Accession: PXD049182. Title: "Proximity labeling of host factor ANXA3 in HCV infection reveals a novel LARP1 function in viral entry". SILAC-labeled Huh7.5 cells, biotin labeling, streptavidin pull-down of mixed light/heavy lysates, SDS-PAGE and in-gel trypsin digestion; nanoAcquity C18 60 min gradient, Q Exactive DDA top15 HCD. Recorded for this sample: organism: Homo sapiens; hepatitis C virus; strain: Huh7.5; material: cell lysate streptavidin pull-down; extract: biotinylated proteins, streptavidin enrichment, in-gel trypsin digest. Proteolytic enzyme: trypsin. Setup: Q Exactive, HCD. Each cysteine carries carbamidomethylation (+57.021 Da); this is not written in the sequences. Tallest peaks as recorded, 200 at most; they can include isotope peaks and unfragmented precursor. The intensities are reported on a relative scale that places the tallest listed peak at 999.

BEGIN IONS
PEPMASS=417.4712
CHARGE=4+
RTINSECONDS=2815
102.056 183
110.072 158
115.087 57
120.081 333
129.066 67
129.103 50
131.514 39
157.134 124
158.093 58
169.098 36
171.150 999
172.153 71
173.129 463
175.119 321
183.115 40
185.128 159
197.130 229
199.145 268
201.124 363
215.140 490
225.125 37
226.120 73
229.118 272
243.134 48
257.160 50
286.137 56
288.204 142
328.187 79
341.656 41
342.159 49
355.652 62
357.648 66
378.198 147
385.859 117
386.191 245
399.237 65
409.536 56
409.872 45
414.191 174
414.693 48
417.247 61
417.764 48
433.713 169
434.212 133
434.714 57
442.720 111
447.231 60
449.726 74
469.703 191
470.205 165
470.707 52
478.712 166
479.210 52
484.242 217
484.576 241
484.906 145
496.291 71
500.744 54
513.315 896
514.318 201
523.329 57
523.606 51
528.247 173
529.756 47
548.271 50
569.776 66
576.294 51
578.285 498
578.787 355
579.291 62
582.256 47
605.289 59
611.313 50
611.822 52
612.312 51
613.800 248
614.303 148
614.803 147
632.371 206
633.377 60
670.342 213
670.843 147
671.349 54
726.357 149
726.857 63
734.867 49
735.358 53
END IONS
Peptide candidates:
  VVEIAPAAHLDPQLR with a calcium ion in place of two protons (+37.947 Da) (unlocalised) (prob. 90%)
Protein match: Pyruvate carboxylase, mitochondrial (PC, P11498)
Measured neutral mass: 1665.856 Da
Peak identities: 102.056: imm E | 110.072: imm H | 157.134: IA-CO internal | 158.093: y1-NH3 | 169.098: AP internal | 171.150: a2 | 172.153: a2+i | 175.119: y1 | 185.128: IA internal | 199.145: b2 | 201.124: VE-CO internal | 215.140: EI-CO internal | 225.125: EI-H2O internal | 226.120: PQ internal | 229.118: VE internal | 243.134: EI internal | 257.160: y4(2+) | 288.204: y2 | 328.187: b3 | 385.859: y10(3+) | 399.237: y3-NH3 | 409.536: y11(3+) | 409.872: y11(3+)+i | 447.231: y12(3+) | 496.291: y4-NH3 | 513.315: y4 | 514.318: y4+i | 529.756: y9(2+) | 569.776: y10-NH3(2+) | 578.285: y10(2+) | 578.787: y10(2+)+i | 579.291: y10(2+)+2i | 605.289: y11-NH3(2+) | 613.800: y11(2+) | 614.303: y11(2+)+i | 614.803: y11(2+)+2i | 670.342: y12(2+) | 670.843: y12(2+)+i | 671.349: y12(2+)+2i | 726.357: y13-NH3(2+) | 726.857: y13-NH3(2+)+i | 734.867: y13(2+)